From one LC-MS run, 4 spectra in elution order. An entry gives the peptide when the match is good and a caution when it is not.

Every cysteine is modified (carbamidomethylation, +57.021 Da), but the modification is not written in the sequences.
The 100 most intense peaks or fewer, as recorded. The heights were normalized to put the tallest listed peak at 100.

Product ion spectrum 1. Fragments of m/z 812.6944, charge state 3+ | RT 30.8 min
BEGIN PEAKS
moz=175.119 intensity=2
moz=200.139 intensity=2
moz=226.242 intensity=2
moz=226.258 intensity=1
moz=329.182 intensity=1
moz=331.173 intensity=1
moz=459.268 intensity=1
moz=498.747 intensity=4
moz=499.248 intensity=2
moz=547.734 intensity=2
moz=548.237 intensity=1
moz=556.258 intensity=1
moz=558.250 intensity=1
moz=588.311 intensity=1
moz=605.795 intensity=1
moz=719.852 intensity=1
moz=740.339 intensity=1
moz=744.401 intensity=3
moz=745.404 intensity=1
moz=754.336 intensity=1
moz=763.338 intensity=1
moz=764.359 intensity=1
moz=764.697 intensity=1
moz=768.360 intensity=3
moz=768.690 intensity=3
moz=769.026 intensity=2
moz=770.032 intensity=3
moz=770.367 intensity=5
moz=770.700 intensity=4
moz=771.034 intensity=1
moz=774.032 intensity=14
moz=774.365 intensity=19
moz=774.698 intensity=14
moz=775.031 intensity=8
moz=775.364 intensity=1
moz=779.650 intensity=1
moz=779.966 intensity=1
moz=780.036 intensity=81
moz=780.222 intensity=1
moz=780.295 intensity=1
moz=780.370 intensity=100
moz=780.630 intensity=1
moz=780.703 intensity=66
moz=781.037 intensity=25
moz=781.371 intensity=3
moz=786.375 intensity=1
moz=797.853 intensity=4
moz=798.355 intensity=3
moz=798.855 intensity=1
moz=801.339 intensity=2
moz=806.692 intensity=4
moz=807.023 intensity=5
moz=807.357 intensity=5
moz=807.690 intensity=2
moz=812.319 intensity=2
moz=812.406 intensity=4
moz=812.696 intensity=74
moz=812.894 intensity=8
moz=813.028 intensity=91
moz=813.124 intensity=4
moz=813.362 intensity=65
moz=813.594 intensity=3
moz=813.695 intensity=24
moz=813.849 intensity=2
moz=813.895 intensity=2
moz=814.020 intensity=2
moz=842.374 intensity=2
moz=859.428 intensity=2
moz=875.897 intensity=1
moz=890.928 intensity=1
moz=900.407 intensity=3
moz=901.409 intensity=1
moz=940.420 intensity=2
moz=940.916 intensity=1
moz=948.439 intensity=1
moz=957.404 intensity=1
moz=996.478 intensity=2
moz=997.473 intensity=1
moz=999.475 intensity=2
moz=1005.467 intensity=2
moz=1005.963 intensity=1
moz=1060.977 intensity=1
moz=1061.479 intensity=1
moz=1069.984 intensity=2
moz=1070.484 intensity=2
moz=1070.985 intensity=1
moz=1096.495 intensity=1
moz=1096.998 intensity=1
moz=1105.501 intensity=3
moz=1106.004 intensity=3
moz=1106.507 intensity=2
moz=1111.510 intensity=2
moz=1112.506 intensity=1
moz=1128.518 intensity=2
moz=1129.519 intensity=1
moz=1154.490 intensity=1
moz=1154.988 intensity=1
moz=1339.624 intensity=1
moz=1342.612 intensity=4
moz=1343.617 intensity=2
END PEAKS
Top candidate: KAENDENVVEVDHDGVEKSS[Phospho]R (0.50) or KAENDENVVEVDHDGVEKS[Phospho]SR (0.45)
Labelled peaks, assuming the first: 175.12 = y1, 842.37 = y7, 957.40 = y8, 547.73 = y9++, 1154.49 = y20++, 200.14 = b2, 329.18 = b3, 558.25 = b5, 801.34 = b7, 900.41 = b8, 999.48 = b9, 1128.52 = b10, 1342.61 = b12, 740.34 = b13++, 797.85 = b14++, 875.90 = b16++, 940.42 = b17++, 331.17 = y3-H3PO4, 459.27 = y4-H3PO4, 588.31 = y5-H3PO4, 744.40 = y7-H3PO4, 859.43 = y8-H3PO4, 996.48 = y9-H3PO4, 498.75 = y9-H3PO4++, 605.80 = y11-H3PO4++, 1339.62 = y12-H3PO4, 719.85 = y13-H3PO4++, 890.93 = y16-H3PO4++, 948.44 = y17-H3PO4++, 1005.47 = y18-H3PO4++, 1069.98 = y19-H3PO4++, 1105.50 = y20-H3PO4++, 780.04 = precursor-H3PO4+++, 806.69 = precursor-H2O+++, 812.70 = precursor+++, 499.25 = y9-H3PO4++ iso1, 548.24 = y9++ iso1, 745.40 = y7-H3PO4 iso1, 780.37 = precursor-H3PO4+++ iso1, 780.70 = precursor-H3PO4+++ iso2, 781.04 = precursor-H3PO4+++ iso3, 798.36 = b14++ iso1, 798.86 = b14++ iso2, 807.02 = precursor-H2O+++ iso1, 807.36 = precursor-H2O+++ iso2, 807.69 = precursor-H2O+++ iso3, 813.03 = precursor+++ iso1, 813.36 = precursor+++ iso2, 813.70 = precursor+++ iso3, 901.41 = b8 iso1, 940.92 = b17++ iso1, 997.47 = y9-H3PO4 iso1, 1005.96 = y18-H3PO4++ iso1, 1070.48 = y19-H3PO4++ iso1, 1070.99 = y19-H3PO4++ iso2, 1106.00 = y20-H3PO4++ iso1, 1106.51 = y20-H3PO4++ iso2, 1129.52 = b10 iso1, 1154.99 = y20++ iso1, 1343.62 = b12 iso1

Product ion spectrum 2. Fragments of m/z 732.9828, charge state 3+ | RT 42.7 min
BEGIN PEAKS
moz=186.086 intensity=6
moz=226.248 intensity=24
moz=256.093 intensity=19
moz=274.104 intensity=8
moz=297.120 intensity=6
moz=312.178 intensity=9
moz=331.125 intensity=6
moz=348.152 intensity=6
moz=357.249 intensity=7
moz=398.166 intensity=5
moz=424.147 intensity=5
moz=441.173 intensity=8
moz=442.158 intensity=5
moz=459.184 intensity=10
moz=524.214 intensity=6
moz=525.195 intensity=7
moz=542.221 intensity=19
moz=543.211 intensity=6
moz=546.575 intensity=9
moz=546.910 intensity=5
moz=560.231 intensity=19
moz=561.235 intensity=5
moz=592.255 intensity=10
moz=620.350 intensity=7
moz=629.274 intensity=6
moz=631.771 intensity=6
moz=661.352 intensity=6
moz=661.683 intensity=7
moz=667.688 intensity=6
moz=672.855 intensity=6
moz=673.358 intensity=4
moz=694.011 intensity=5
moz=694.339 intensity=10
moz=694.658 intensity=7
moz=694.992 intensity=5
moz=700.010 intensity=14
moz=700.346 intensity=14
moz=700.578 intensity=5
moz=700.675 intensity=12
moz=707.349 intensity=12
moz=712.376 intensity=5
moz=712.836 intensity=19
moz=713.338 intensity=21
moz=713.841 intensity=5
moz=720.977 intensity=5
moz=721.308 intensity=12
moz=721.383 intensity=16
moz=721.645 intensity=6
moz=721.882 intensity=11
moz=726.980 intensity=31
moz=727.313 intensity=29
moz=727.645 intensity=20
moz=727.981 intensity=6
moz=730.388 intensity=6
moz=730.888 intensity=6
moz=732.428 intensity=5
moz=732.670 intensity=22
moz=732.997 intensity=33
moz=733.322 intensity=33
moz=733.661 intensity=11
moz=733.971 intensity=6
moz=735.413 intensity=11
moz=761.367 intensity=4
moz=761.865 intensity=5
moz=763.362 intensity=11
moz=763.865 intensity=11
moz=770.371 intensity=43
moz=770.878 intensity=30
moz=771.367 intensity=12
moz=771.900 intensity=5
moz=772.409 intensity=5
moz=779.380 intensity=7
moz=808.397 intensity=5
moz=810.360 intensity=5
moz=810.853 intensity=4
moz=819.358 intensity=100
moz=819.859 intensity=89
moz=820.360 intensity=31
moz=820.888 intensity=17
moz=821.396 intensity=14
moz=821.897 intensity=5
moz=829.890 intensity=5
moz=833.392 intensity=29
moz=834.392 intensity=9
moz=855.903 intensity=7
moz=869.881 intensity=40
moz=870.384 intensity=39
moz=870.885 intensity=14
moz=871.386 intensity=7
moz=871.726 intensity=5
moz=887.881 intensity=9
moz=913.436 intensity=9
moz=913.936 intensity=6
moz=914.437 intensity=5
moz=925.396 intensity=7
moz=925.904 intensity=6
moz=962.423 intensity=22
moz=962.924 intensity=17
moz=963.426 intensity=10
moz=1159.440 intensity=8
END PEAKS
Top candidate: GSEGQTPPGESRT[Phospho]PPRSVT[Phospho]P (0.35) or GSEGQTPPGESRT[Phospho]PPRS[Phospho]VTP (0.25) or GSEGQTPPGES[Phospho]RTPPRSVT[Phospho]P (0.15) or GSEGQTPPGES[Phospho]RTPPRS[Phospho]VTP (0.15)
Labelled peaks, assuming the first: 833.39 = y7, 629.27 = y10++, 819.36 = y14++, 869.88 = y15++, 962.42 = y17++, 274.10 = b3, 331.13 = b4, 459.18 = b5, 560.23 = b6, 735.41 = y7-H3PO4, 770.37 = y14-H3PO4++, 810.36 = y14-H2O++, 820.89 = y15-H3PO4++, 925.40 = y16-NH3++, 913.44 = y17-H3PO4++, 256.09 = b3-H2O, 441.17 = b5-H2O, 442.16 = b5-NH3, 542.22 = b6-H2O, 726.98 = precursor-H2O+++, 186.09 = int(GQ), 561.24 = b6 iso1, 727.31 = precursor-H2O+++ iso1, 727.65 = precursor-H2O+++ iso2, 727.98 = precursor-H2O+++ iso3, 770.88 = y14-H3PO4++ iso1, 819.86 = y14++ iso1, 820.36 = y14++ iso2, 821.40 = y15-H3PO4++ iso1, 821.90 = y15-H3PO4++ iso2, 834.39 = y7 iso1, 870.38 = y15++ iso1, 870.89 = y15++ iso2, 871.39 = y15++ iso3, 913.94 = y17-H3PO4++ iso1, 914.44 = y17-H3PO4++ iso2, 925.90 = y16-NH3++ iso1, 962.92 = y17++ iso1, 963.43 = y17++ iso2

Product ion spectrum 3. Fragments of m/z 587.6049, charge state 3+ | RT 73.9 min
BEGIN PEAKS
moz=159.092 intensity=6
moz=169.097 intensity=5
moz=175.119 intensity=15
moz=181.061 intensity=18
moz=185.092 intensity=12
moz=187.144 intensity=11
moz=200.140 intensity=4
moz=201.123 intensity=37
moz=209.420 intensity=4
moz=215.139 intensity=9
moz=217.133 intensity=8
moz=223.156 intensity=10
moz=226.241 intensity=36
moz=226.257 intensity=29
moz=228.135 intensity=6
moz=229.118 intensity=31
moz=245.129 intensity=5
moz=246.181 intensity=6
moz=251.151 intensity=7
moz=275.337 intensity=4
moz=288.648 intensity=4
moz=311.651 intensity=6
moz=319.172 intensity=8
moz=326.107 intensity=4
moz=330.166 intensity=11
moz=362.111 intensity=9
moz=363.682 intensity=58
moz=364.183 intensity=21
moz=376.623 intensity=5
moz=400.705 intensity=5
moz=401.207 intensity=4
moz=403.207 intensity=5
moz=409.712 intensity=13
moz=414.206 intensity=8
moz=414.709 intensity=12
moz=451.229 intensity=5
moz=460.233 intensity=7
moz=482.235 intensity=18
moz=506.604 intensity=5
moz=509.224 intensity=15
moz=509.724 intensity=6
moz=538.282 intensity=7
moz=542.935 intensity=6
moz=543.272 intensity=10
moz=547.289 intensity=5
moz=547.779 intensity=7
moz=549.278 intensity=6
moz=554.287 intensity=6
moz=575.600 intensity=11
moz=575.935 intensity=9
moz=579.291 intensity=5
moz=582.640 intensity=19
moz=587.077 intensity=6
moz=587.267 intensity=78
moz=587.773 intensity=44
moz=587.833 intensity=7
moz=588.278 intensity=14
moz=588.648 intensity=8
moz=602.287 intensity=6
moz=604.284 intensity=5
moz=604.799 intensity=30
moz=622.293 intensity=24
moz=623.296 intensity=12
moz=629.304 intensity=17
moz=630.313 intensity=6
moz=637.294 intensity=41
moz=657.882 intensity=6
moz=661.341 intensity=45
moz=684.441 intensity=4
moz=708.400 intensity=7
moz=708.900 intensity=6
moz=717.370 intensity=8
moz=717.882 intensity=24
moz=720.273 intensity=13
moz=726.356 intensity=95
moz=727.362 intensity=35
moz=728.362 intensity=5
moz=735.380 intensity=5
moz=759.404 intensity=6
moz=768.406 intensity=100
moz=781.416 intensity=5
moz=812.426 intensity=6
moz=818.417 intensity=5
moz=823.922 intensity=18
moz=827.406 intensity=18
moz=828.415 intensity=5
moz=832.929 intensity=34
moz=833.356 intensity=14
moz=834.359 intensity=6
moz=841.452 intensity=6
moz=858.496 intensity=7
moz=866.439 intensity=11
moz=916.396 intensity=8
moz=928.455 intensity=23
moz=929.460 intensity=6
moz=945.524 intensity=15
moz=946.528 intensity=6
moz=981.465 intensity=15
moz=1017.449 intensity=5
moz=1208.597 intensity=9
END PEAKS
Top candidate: HIGS[Phospho]SSALTTPFYSGR (0.35) or HIGSS[Phospho]SALTTPFYSGR (0.35) or HIGSSS[Phospho]ALTTPFYSGR (0.30)
Labelled peaks, assuming the first: 175.12 = y1, 319.17 = y3, 482.24 = y4, 629.30 = y5, 726.36 = y6, 363.68 = y6++, 827.41 = y7, 414.21 = y7++, 928.46 = y8, 251.15 = b2, 720.27 = b7, 833.36 = b8, 622.29 = b7-H3PO4, 311.65 = b7-H3PO4++, 735.38 = b8-H3PO4, 916.40 = b9-H2O, 1017.45 = b10-H2O, 509.22 = b10-H2O++, 223.16 = a2, 364.18 = y6++ iso1, 509.72 = b10-H2O++ iso1, 623.30 = b7-H3PO4 iso1, 630.31 = y5 iso1, 727.36 = y6 iso1, 728.36 = y6 iso2, 828.42 = y7 iso1, 834.36 = b8 iso1, 929.46 = y8 iso1

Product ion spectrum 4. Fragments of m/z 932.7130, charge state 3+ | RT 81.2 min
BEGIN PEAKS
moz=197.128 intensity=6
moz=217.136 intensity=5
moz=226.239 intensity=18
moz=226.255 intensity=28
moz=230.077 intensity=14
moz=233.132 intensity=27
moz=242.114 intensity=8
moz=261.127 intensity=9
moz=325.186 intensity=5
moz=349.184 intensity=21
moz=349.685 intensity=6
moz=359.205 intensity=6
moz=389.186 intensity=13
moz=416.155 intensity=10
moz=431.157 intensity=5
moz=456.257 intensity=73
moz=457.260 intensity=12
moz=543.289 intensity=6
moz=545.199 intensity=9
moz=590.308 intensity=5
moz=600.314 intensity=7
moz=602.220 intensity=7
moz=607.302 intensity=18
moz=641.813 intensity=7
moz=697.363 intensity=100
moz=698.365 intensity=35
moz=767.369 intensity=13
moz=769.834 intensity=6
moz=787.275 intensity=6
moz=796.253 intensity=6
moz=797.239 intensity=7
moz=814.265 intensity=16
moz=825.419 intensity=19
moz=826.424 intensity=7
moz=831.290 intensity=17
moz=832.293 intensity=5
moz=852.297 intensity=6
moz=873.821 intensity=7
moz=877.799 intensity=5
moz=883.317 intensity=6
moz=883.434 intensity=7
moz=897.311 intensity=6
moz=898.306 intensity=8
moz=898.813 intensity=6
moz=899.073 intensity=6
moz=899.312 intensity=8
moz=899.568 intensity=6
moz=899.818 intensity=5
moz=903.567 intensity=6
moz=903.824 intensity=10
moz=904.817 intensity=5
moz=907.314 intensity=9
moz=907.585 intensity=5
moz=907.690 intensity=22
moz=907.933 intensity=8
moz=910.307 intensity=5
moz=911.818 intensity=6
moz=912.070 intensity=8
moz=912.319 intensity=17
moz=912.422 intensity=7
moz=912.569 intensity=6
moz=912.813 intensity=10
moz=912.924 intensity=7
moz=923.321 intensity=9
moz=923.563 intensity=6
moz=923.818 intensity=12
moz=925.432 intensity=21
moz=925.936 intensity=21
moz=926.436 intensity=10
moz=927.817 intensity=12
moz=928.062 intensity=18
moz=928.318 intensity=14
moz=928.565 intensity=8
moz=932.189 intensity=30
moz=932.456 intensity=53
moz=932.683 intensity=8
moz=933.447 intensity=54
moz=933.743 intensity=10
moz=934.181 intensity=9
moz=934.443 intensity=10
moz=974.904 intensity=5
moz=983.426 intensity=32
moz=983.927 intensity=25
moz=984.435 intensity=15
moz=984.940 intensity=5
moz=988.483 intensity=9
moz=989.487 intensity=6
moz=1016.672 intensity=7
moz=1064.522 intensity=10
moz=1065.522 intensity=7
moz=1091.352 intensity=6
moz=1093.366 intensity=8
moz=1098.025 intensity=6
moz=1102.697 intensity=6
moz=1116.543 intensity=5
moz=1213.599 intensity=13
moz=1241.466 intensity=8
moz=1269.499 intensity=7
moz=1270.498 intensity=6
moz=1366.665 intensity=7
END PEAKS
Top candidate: DNWEDGNPGSWGTS[Phospho]PQYQPGSPPSR (0.90) or DNWEDGNPGS[Phospho]WGTSPQYQPGSPPSR (0.05)
Formula: C117H163N34O45P
Calculated monoisotopic mass: 2795.1249 Da
Residues whose order the peaks leave open: D1-N2, D5-N7, P8-W11, G12-S14, P23-R25
Labelled peaks, assuming the first: 359.21 = y3, 456.26 = y4, 543.29 = y5, 600.31 = y6, 697.36 = y7, 349.18 = y7++, 825.42 = y8, 988.48 = y9, 1116.54 = y10, 1213.60 = y11, 607.30 = y11++, 769.83 = y14++, 983.43 = y18++, 230.08 = b2, 416.16 = b3, 545.20 = b4, 831.29 = b7, 641.81 = y12-H3PO4++, 974.90 = y18-NH3++, 814.27 = b7-NH3, 242.11 = int(PGS), 431.16 = int(WED), 349.69 = y7++ iso1, 457.26 = y4 iso1, 698.37 = y7 iso1, 826.42 = y8 iso1, 832.29 = b7 iso1, 983.93 = y18++ iso1, 984.44 = y18++ iso2, 984.94 = y18++ iso3, 989.49 = y9 iso1

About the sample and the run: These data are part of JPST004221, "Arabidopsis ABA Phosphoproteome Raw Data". Biological source: Arabidopsis thaliana. The sample: strain: Col-0; genotype: wild type; material: shoot; treatment: abscisic acid (ABA); dose: 50 µM; time: 90 min; extract: phosphopeptide enrichment (HAMMOC). Protease for the digest: trypsin. Run on Q Exactive, fragmented with HCD.